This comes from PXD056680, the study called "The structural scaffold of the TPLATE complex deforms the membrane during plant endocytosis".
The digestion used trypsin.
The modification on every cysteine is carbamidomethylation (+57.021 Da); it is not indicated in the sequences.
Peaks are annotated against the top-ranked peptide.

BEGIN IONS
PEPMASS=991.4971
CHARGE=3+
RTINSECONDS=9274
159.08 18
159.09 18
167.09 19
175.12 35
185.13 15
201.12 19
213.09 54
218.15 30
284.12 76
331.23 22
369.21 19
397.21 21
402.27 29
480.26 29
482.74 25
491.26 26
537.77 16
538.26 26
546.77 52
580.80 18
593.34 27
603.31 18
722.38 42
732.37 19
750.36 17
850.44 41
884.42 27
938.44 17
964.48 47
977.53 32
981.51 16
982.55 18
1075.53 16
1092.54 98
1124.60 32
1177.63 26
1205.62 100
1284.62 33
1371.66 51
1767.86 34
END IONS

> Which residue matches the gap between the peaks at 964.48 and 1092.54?
The residue mass of glutamine (Q) is 128.06, which matches the gap of 128.06.

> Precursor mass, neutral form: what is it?
In daltons, 2971.469, from (m/z − 1.00728) × 3.

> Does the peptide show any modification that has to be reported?
No, none to report.

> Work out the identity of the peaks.
159.08 = b2, 185.13 = internal LA, 201.12 = y2-17, 213.09 = internal PD, 218.15 = y2, 284.12 = internal PDA, 331.23 = y3, 397.21 = internal LPDA, 402.27 = y4, 480.26 = b5, 482.74 = b9(2+), 537.77 = b10-18(2+), 538.26 = b10-17(2+), 546.77 = b10(2+), 593.34 = b6, 603.31 = b11(2+), 722.38 = b7, 850.44 = b8, 884.42 = y16(2+), 964.48 = b9, 977.53 = y9, 1092.54 = b10, 1124.60 = y10, 1177.63 = a11, 1205.62 = b11, 1284.62 = y11, 1371.66 = y12, 1767.86 = y16

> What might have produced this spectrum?
TGLAHLEQNQLPDALSCFDEAFLALAK (prob. 99%)

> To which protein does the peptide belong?
Transducin/WD40 repeat-like superfamily protein (TWD40-1, F4J0P2), residues 1404 to 1430; the same sequence is also encoded elsewhere (other genes: 6).

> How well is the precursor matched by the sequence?
Calculated m/z 991.4989 implies an error of -1.8 ppm.

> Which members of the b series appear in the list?
b2, b5, b6, b7, b8, b9, b10 and b11.